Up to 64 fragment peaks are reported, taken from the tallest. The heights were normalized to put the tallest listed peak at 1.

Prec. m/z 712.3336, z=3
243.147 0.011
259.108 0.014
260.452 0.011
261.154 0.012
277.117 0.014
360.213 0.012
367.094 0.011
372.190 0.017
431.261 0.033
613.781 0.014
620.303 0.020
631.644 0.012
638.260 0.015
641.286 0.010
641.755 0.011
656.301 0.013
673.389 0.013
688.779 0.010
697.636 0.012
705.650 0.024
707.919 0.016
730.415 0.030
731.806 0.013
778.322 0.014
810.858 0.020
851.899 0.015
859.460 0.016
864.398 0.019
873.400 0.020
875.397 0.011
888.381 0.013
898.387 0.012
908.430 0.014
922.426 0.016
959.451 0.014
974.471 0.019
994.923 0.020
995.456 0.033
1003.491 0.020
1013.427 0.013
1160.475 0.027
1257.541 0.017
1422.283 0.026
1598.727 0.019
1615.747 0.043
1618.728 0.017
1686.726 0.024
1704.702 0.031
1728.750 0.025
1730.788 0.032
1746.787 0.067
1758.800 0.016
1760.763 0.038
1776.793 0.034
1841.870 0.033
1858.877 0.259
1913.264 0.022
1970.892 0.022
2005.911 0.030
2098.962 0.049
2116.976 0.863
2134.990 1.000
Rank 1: EFLENYLLTDEGLEAVNK with a calcium ion in place of two protons (+37.947 Da) (unlocalised)
Posterior probability: 0.90
From protein: Maltose/maltodextrin-binding periplasmic protein (malE, P0AEX9)
Neutral mass: 2133.979 Da
Interpreted peaks: precursor (2134.99), y16 (1858.88), y4 (431.26), y16-NH3 (1841.87), b14 (1704.70), y17 (2005.91), y7 (730.42), y15-NH3 (1728.75), b14-H2O (1686.73), b17-H2O (1970.89), y17^2 (1003.49), y15^2 (873.40), y9 (974.47), y15-H2O^2 (864.40), b3-H2O (372.19), y8 (859.46), b2 (277.12), b2-H2O (259.11), y6 (673.39), y2 (261.15), y2-H2O (243.15)

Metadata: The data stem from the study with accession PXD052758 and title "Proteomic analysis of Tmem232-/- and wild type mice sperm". Sample species: Mus musculus. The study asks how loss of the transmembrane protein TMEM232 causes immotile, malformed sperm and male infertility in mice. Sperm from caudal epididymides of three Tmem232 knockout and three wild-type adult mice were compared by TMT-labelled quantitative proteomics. The sample: material: sperm from caudal epididymis; time: 8 weeks old; multiplexed genotypes: Tmem232 knockout and wild type. Enzyme: trypsin. Recorded on timsTOF Pro. Fragments with a clear isotope pattern were recalculated as singly charged ions.